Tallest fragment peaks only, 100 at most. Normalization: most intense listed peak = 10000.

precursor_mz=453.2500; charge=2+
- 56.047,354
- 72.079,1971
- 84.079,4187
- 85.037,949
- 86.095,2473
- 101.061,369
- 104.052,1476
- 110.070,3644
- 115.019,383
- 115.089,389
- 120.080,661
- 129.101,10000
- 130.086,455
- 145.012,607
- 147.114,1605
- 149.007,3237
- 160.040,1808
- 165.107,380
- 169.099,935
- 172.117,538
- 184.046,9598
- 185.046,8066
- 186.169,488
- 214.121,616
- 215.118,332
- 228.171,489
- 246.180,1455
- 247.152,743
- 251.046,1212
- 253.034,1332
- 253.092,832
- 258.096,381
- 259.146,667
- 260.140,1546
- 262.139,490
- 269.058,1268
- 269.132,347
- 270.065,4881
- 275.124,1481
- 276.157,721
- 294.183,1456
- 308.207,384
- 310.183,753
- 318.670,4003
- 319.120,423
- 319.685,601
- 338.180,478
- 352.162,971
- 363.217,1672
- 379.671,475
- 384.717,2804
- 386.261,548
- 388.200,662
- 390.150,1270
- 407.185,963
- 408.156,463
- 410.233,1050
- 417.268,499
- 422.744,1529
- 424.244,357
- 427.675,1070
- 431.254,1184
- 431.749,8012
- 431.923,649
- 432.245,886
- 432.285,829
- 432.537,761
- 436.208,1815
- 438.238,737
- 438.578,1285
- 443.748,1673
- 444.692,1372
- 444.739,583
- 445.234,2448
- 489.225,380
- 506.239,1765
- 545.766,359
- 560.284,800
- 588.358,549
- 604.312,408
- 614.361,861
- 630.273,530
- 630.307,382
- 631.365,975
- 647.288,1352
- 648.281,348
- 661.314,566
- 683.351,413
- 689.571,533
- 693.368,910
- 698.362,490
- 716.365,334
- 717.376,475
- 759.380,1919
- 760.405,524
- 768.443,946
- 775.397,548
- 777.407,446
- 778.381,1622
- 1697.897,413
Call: HHDVK(carb)VK 0.40
What each peak is:
- 129.101: y1-H2O
- 84.079: Imm-K-NH3
- 110.070: Imm-H
- 384.717: y6^2+
- 72.079: Imm-V
- 759.380: b6
- 147.114: y1
- 275.124: b2
- 246.180: y2
- 390.150: b3
- 631.365: y5
- 768.443: y6
- 614.361: y5-NH3
- 444.739: precursor-NH3^2+
- 228.171: y2-H2O
- 130.086: y1-NH3
- 489.225: b4

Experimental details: Sample source (organism): Morus alba. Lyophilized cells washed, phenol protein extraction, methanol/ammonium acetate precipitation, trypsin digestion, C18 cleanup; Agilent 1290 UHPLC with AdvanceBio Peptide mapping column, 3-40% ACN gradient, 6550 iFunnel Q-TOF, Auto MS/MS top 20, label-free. The sample: material: suspension culture cells; extract: total protein, phenol extraction, tryptic digest. Protease for the digest: trypsin. MS2 spectra: CID, acquired on 6550 iFunnel Q-TOF LC/MS.